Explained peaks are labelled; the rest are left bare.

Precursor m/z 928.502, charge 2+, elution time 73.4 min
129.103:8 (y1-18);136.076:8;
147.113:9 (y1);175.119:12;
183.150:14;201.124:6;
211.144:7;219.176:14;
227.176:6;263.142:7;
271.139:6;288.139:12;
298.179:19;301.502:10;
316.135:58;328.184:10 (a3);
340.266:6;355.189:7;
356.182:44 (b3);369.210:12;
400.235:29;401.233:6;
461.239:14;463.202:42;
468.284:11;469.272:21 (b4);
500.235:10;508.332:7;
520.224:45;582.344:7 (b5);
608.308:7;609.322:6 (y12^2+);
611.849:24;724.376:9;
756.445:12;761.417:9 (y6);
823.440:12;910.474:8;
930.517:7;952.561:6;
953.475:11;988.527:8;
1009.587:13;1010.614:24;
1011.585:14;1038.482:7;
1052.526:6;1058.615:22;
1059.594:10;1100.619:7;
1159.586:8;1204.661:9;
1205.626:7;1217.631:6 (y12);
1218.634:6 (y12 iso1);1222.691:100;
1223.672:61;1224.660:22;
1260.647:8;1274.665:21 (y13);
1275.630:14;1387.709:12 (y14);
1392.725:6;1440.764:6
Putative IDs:
1. [Formyl]-DVLILGGGDGGILC[Carbamidomethyl]EIVK | 35%
Observed mass: 1854.989 Da

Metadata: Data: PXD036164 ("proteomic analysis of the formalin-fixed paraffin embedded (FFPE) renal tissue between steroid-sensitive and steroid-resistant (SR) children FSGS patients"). Taxon: Homo sapiens. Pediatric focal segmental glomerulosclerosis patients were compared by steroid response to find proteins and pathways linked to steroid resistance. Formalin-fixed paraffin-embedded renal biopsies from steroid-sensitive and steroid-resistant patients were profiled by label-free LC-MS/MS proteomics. The sample: material: kidney biopsy, formalin-fixed paraffin-embedded; clinical group: focal segmental glomerulosclerosis (children). Digestion enzyme: trypsin. Instrument and fragmentation method: Q Exactive HF, HCD.